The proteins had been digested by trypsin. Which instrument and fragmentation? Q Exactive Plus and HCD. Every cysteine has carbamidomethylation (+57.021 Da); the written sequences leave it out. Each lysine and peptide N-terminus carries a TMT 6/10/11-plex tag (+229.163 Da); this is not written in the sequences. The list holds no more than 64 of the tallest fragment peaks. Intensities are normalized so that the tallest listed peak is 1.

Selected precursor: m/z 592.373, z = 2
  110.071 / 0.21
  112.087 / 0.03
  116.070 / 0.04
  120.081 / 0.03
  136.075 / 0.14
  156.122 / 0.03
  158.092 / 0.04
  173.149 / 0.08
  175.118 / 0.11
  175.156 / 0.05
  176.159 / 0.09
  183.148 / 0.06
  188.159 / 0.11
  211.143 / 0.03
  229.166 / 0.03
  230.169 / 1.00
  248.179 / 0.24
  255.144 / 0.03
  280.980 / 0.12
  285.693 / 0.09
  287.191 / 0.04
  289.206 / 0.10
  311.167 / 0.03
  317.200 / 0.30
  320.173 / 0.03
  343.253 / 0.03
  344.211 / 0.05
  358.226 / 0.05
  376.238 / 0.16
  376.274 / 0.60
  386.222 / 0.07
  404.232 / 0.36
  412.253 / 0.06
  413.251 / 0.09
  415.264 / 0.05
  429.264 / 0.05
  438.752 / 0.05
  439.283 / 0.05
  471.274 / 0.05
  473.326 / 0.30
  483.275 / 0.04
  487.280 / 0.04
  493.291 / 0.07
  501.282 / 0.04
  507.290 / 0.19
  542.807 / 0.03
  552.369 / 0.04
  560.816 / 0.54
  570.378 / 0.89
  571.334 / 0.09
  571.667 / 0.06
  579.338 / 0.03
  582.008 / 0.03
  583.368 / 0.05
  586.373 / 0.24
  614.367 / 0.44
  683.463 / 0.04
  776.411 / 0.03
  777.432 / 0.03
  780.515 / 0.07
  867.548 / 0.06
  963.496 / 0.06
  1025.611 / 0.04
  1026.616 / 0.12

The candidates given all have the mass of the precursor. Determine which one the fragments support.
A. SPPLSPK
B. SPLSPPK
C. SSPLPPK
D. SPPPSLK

C, sequence SSPLPPK. Matched b and y ions per candidate: 4 for A, 6 for B, 10 for C and 3 for D.

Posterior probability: 99%
Labelled peaks:
183.15 internal PL-CO
211.14 internal PL
230.17 whole tag
289.21 a1+
317.20 b1+
376.24 a2+
376.27 y1+
386.22 b2-H2O+
404.23 b2+
473.33 y2+
483.28 b3-H2O+
501.28 b3+
552.37 y3-H2O+
570.38 y3+
583.37 p-H2O++
586.37 a4+
614.37 b4+
683.46 y4+
780.52 y5+
867.55 y6+